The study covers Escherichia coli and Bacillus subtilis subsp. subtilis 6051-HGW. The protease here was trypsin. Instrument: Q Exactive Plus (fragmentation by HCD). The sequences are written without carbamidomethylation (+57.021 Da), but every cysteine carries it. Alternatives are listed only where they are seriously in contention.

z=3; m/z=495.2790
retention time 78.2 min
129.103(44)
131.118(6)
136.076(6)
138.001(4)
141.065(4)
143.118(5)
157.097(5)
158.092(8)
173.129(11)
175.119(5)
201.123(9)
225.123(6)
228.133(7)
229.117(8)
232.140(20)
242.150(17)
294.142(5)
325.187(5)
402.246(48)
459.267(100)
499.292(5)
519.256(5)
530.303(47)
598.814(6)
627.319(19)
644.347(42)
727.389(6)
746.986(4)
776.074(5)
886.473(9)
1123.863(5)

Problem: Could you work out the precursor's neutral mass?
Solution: 1482.815 Da, found by subtracting 1.00728 from the m/z and multiplying the difference by 3.

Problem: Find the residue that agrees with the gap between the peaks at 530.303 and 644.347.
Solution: Delta = 114.044; match: asparagine (N) (residue mass 114.043).

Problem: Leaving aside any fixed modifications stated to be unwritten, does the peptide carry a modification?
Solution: No, there is none to report.

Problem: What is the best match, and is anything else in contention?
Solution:
* GVIQTVEINAGGIGR, 0.99

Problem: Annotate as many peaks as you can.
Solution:
175.119: y1
232.140: y2
402.246: y4
459.267: y5
530.303: y6
644.347: y7
886.473: y9
157.097: b2
499.292: b5
158.092: y1-NH3
627.319: y7-NH3
129.103: a2
173.129: int. TV-CO
201.123: int. TV
228.133: int. IN
229.117: int. VE
242.150: int. IQ